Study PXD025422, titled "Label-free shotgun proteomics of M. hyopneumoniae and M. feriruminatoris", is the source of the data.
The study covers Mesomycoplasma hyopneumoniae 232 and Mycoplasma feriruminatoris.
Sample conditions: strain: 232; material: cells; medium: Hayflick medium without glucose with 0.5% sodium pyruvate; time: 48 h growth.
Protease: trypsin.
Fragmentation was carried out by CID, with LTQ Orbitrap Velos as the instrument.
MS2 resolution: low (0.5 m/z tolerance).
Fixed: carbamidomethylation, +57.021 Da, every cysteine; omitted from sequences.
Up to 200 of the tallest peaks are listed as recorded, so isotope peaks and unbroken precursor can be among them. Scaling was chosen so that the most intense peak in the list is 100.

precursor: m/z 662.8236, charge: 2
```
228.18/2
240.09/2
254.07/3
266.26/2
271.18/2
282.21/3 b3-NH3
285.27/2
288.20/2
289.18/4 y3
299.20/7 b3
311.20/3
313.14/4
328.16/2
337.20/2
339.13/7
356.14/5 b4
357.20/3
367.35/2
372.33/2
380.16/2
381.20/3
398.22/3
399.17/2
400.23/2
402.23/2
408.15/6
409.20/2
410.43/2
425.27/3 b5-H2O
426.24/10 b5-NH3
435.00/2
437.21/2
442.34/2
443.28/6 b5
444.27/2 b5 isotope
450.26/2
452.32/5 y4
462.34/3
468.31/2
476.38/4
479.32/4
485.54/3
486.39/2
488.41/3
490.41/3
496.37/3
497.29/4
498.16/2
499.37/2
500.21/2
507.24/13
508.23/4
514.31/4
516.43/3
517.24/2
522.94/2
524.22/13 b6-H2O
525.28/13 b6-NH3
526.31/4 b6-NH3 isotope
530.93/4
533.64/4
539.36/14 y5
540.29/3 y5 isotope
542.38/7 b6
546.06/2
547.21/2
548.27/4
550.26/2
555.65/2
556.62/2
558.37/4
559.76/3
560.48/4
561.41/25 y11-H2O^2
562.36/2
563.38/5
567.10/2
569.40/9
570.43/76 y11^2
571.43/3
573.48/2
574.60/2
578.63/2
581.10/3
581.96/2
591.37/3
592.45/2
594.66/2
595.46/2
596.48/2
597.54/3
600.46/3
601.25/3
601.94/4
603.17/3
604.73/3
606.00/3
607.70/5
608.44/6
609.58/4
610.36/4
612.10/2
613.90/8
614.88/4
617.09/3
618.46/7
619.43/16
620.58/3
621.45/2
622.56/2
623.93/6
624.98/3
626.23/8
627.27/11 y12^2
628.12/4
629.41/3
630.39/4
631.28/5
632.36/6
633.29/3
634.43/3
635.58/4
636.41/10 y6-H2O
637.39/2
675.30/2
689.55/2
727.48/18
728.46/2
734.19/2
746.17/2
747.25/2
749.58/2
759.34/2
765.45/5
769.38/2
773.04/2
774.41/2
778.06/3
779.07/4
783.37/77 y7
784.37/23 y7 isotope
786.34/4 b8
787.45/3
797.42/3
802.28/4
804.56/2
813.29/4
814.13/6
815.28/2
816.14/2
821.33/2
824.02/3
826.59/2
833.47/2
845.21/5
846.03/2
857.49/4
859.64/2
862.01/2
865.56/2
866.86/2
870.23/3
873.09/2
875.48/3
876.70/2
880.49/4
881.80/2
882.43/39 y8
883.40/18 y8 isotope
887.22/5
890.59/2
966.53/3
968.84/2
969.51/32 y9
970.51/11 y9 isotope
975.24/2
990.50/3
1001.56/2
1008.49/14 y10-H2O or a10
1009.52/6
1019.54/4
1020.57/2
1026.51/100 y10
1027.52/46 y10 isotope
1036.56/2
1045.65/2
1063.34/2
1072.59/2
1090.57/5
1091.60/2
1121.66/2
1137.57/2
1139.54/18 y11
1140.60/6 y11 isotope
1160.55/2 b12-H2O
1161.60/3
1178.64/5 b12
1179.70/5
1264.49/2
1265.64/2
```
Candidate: ANIGSVEDSYAAK - 99%
Molecular formula: C56H89N15O22; Monoisotopic mass: 1323.6307 Da; Precursor mass error: +1.5 ppm; Intensity explained: 54%; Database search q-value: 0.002; Taxon: Mesomycoplasma hyopneumoniae; Neutral mass: 1323.633 Da; Termini: one end was not made by the enzyme; Residues whose order the peaks leave open: E7-D8